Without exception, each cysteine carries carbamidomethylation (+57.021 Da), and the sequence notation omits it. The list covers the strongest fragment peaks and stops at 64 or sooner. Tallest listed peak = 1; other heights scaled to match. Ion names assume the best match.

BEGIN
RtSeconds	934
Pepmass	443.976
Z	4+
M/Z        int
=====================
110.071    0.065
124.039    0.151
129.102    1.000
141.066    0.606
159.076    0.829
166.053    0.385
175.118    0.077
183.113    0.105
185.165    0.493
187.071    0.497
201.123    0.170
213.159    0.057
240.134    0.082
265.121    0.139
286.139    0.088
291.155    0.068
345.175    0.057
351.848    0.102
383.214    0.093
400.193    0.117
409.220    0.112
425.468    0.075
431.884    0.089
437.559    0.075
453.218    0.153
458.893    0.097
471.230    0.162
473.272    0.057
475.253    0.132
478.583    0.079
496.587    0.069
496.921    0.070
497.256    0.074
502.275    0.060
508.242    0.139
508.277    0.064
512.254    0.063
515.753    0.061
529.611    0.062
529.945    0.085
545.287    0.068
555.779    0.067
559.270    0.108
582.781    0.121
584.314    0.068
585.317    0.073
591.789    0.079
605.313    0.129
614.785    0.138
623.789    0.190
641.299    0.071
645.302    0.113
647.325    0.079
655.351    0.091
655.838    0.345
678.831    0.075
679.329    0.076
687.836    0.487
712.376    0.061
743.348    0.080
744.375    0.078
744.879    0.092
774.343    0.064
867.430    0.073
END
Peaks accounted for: y1 +M(+15.99) (166.053) | y2 +V (265.121) | y4 +KD (508.242) | y5 +H (645.302) | y6 +E (774.343) | y8²⁺ +KQ (515.753) | y9²⁺ +S (559.270) | y10²⁺ +E (623.789) | y11²⁺ +K (687.836) | y11³⁺ (458.893) | y12²⁺ +I (744.375) | y12³⁺ (496.587) | y13³⁺ +V (529.611) | b2 +GE (187.071) | b3 +V (286.139) | y2-CH4SO (201.123) | y10-CH4SO²⁺ (591.789) | y10-H2O²⁺ (614.785) | y11-CH4SO²⁺ (655.838) | y11-H2O²⁺ (678.831) | y11-NH3²⁺ (679.329) | y12-CH4SO²⁺ (712.376) | a2 (159.076) | KES internal (345.175) | KESK internal (473.272) | H immonium (110.071) | y12³⁺+i (496.921) | y12³⁺+2i (497.256) | y13³⁺+i (529.945) | y12²⁺+i (744.879)
Call: GEVIKESKQEHKDVM(+15.99) 99%
Modifications: oxidation on M15
Formula: C74H125N21O27S
Bond coverage: 11 of 14
From protein: Glial fibrillary acidic protein (GFAP, P14136)
Taxon: Homo sapiens
Residues whose order the peaks leave open: G1-E2, K8-Q9, K12-D13

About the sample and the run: Sample: Homo sapiens. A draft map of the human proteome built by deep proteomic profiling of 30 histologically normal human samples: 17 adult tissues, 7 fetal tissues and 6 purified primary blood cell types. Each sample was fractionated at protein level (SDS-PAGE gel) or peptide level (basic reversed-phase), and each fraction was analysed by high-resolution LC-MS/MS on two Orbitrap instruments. Experimental condition: clinical group: histologically normal; time: adult; material: frontal cortex; extract: basic reversed-phase peptide fractionation; method: basic reversed-phase fractionation, LTQ Orbitrap Elite; fraction: 03. MS2 fragmentation method: HCD.